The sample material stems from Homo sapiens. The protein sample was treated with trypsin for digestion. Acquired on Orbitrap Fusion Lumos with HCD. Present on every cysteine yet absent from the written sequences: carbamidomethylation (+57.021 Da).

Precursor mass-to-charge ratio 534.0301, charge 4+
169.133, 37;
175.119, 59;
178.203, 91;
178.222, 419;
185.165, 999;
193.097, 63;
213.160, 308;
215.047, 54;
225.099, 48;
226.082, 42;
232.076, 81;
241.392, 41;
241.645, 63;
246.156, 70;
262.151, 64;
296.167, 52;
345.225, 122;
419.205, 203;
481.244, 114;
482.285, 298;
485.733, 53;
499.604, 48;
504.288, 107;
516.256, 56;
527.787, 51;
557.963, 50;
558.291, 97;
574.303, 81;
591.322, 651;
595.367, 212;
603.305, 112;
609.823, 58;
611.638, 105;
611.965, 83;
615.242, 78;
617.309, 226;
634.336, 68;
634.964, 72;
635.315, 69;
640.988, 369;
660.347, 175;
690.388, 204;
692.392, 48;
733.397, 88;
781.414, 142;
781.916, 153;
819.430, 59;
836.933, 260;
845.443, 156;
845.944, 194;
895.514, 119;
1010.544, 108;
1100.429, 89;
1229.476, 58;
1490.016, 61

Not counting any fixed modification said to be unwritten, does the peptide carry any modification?
Reportable modification: yes; a diglycine remnant of ubiquitin on K6.

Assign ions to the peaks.
  175.119 y1
  185.165 a2
  213.160 b2
  232.076 int AC
  241.645 y4^2+
  246.156 y2
  345.225 y3
  482.285 y4
  574.303 y10^2+
  595.367 y5
  609.823 y11^2+
  617.309 y15^3+
  640.988 y16^3+
  660.347 y12^2+
  781.414 y13^2+
  781.916 y13^2+ isotope
  836.933 y14-17^2+
  845.443 y14^2+
  845.944 y14^2+ isotope
  895.514 y8
  1010.544 y9

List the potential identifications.
- VIACQK(+114.04)TAHDSNVLHVAR [0.99]